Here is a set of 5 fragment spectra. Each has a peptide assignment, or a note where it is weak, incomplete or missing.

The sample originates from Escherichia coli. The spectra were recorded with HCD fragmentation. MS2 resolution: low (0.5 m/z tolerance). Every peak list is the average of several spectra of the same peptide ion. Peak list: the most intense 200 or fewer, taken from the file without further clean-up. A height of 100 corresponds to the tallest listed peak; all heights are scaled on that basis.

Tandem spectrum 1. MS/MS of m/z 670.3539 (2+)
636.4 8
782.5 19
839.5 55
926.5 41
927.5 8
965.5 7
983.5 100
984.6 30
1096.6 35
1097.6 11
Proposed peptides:
* ENLGSGFISLFR (prob. 0.90)
Modified residues: none; Share of listed intensity explained: 97%
Assigned peaks: {"983.5": "y9", "839.5": "y7", "926.5": "y8", "1096.6": "y10", "984.6": "y9 M+1", "782.5": "y6", "1097.6": "y10 M+1", "927.5": "y8 M+1", "965.5": "y9-H2O"}

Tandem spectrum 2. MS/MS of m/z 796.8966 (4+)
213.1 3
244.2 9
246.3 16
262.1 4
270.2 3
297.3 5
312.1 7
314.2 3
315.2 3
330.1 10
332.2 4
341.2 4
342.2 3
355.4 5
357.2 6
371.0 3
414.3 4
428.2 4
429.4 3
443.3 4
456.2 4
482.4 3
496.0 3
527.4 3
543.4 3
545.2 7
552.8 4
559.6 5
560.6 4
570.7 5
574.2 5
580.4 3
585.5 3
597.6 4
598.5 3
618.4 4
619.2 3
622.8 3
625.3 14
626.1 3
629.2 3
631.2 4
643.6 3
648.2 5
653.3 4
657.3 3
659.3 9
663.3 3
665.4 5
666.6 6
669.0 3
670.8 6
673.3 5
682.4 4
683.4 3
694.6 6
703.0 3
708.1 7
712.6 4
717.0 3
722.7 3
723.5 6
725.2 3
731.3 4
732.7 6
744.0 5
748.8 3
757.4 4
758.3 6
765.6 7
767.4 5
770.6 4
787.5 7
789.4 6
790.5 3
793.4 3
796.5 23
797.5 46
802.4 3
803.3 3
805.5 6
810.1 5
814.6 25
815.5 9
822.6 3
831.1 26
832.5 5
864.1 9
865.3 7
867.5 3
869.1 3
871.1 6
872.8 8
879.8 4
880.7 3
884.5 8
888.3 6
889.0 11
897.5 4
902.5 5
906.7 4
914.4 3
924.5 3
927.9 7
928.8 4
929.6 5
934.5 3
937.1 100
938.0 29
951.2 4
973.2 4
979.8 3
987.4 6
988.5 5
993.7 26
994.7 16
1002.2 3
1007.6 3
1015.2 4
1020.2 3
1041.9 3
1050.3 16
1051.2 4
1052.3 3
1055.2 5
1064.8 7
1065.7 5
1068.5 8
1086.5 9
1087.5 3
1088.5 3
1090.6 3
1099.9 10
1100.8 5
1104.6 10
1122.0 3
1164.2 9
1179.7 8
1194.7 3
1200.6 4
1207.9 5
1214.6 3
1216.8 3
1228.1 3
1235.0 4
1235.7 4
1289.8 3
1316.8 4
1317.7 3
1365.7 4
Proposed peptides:
* AIADGVTETEVLLPDGASEHDYSLRPSDVK (prob. 0.99)
Modified residues: none; Share of listed intensity explained: 31%
Assigned peaks: {"937.1": "y17²⁺", "831.1": "y15²⁺", "993.7": "y18²⁺", "814.6": "y7", "246.3": "y2", "1050.3": "y19²⁺", "625.3": "y17³⁺", "1099.9": "y20²⁺", "659.3": "y11²⁺", "1086.5": "b11", "815.5": "y7 M+1", "1164.2": "y21²⁺", "1179.7": "y10", "1068.5": "b11-H2O", "987.4": "b10", "988.5": "b10 M+1", "757.4": "b8", "428.2": "b5", "1087.5": "b11 M+1"}

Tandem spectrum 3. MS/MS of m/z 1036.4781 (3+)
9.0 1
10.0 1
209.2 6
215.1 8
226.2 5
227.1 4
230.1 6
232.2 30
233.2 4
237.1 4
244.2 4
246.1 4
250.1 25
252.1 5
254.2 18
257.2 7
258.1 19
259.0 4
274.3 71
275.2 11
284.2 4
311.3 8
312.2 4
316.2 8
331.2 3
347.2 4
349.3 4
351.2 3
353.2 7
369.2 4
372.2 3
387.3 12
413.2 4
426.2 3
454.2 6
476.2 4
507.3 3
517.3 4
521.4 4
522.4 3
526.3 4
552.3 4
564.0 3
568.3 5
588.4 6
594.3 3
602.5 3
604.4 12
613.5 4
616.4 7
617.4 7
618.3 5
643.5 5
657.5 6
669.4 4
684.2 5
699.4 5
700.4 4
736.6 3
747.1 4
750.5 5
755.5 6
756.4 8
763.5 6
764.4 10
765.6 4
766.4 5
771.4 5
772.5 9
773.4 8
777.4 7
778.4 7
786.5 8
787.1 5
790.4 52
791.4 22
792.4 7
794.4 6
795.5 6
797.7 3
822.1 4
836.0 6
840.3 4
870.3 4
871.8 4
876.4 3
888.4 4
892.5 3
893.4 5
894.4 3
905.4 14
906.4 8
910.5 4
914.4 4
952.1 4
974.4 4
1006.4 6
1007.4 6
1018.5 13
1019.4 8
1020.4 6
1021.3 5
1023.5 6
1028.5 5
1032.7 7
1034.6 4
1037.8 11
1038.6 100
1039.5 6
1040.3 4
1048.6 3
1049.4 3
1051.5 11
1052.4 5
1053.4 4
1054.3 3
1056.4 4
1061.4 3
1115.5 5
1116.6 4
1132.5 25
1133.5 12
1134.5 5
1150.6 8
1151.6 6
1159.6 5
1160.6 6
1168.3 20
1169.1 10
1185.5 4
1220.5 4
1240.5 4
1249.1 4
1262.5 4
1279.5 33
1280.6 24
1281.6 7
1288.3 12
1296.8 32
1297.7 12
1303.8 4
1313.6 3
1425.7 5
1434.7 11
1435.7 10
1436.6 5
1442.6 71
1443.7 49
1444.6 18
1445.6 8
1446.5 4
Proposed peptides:
* ATVDKPC[+57.0215]PVNMTN[+0.9840]HVYFNLDGEQSDVR (prob. 0.40)
* ATVDKPC[+57.0215]PVNMTNHVYFN[+0.9840]LDGEQSDVR (prob. 0.35)
* ATVDKPC[+57.0215]PVN[+0.9840]MTNHVYFNLDGEQSDVR (prob. 0.25)
Assigned peaks (top candidate): {"1442.6": "y12", "274.3": "y2", "790.4": "y7", "1443.7": "y12 M+1", "1279.5": "y11", "1296.8": "y22²⁺", "1132.5": "y10", "1280.6": "y11 M+1", "791.4": "y7 M+1", "1168.3": "y20²⁺", "258.1": "b5²⁺", "254.2": "b3-H2O", "905.4": "y8", "1018.5": "y9", "1288.3": "y22-H2O²⁺", "387.3": "b4", "604.4": "y5", "1133.5": "y10 M+1", "772.5": "b7 or y7-H2O", "906.4": "y8 M+1", "1019.4": "y9 M+1", "257.2": "y2-NH3", "1115.5": "y10-NH3", "1425.7": "y12-NH3", "771.4": "y13²⁺", "476.2": "y4", "244.2": "a3", "369.2": "b4-H2O", "1116.6": "y10-NH3 M+1", "372.2": "y3-NH3"}

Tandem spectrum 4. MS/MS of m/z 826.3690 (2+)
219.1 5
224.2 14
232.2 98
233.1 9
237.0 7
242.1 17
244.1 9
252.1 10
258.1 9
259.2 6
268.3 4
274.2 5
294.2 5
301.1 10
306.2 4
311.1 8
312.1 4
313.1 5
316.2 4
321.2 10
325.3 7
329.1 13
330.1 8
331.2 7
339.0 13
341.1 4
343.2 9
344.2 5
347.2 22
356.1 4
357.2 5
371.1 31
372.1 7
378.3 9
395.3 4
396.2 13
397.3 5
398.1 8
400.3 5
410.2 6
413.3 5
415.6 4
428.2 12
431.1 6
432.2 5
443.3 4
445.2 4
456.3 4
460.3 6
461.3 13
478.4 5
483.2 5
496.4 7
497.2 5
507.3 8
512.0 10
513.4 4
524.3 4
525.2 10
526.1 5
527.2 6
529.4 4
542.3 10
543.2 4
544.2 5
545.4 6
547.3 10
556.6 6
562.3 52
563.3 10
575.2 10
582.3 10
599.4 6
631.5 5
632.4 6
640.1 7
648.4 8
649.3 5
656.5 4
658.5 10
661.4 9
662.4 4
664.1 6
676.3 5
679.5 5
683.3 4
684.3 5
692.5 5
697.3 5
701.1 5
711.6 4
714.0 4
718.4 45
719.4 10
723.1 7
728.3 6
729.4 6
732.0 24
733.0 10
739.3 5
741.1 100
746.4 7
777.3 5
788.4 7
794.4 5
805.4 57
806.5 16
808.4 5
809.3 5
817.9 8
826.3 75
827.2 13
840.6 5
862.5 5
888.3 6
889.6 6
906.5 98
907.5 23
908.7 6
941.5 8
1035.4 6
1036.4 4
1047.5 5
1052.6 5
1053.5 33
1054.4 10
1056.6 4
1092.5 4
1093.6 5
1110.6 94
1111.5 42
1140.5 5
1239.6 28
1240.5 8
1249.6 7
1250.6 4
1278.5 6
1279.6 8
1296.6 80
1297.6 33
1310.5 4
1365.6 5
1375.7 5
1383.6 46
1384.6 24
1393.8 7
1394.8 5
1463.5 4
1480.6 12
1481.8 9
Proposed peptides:
* GNPSGEGFTSGVTNN[+0.9840]GR (prob. 0.99)
Modified residues: deamidation on N15; Share of listed intensity explained: 62%
Assigned peaks: {"741.1": "y15²⁺", "232.2": "y2", "906.5": "y9", "1110.6": "y11", "1296.6": "y13", "805.4": "y8", "562.3": "y5", "1383.6": "y14", "718.4": "y7", "1111.5": "y11 M+1", "1297.6": "y13 M+1", "1053.5": "y10", "1239.6": "y12", "1384.6": "y14 M+1", "732.0": "y15-H2O²⁺", "907.5": "y9 M+1", "347.2": "y3", "806.5": "y8 M+1", "329.1": "y3-H2O", "396.2": "b5-NH3", "339.0": "b4-NH3", "461.3": "y4", "1480.6": "y15", "1054.4": "y10 M+1", "525.2": "b6-NH3", "252.1": "b3-NH3", "563.3": "y5 M+1", "582.3": "b7-NH3", "542.3": "b6", "719.4": "y7 M+1", "661.4": "y6", "1481.8": "y15 M+1", "1240.5": "y12 M+1", "1279.6": "y13-NH3", "746.4": "b8", "788.4": "y8-NH3", "729.4": "b8-NH3", "599.4": "b7", "728.3": "b8-H2O", "413.3": "b5", "1093.6": "y11-NH3", "397.3": "b5-NH3 M+1", "356.1": "b4", "395.3": "b5-H2O", "543.2": "b6 M+1", "662.4": "y6 M+1", "443.3": "y4-H2O", "524.3": "b6-H2O", "1092.5": "y11-H2O"}

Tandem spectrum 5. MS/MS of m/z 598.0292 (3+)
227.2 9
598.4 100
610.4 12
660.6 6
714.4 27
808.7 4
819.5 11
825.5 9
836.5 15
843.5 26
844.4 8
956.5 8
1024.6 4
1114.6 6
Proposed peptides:
* LIKPLLGTLEYGLPHK (prob. 0.90)
Modified residues: none; Share of listed intensity explained: 43%
Assigned peaks: {"714.4": "y6", "843.5": "y7", "836.5": "b8", "227.2": "b2", "844.4": "y7 M+1", "956.5": "y8", "660.6": "b6-H2O", "1114.6": "y10"}